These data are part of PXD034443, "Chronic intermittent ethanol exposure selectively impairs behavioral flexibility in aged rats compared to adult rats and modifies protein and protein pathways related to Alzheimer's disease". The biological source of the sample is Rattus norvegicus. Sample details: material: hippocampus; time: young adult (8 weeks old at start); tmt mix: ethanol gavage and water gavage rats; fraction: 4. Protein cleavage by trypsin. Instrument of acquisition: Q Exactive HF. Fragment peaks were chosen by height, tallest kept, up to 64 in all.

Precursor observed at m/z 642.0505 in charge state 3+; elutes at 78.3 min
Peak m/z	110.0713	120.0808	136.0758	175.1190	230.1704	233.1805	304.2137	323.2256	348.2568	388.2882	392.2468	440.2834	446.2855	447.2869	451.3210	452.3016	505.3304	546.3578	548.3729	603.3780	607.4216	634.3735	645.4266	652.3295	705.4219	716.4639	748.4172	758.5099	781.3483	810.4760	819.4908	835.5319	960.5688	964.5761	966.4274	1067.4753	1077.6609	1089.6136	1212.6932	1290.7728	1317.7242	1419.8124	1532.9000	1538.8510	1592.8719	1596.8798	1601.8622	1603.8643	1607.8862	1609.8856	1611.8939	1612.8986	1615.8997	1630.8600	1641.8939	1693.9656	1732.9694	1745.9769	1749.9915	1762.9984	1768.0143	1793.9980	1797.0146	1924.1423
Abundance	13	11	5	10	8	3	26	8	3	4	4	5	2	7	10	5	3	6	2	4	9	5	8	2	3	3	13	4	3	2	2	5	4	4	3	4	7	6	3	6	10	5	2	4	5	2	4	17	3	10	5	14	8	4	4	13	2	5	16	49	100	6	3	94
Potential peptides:
1) (+304.21)-SLENVLEIN(+0.98)K(+304.21)R: almost certain, 99%
Mods: a TMTpro tag on the N-terminus, deamidation on N9 and a TMTpro tag on K10; Chemical formula: C72[13C]14H148N18[15N]4O26; Calculated monoisotopic mass: 1923.1286 Da; Precursor mass error: +0.5 ppm; Explained intensity: 35%; Backbone bonds with an ion: 9 of 10; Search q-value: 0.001; Measured neutral mass: 1923.130 Da; Order taken from the database: I8-N9
Explained peaks: 175.1190 [y1], 304.2137 [y2^2], 392.2468 [b1], 505.3304 [b2], 607.4216 [y2], 634.3735 [b3], 705.4219 [y3-NH3], 748.4172 [b4], 835.5319 [y4], 960.5688 [b6], 964.5761 [y5], 1077.6609 [y6], 1089.6136 [b7], 1290.7728 [y8], 1317.7242 [b9], 1419.8124 [y9], 1532.9000 [y10], 1924.1423 [precursor]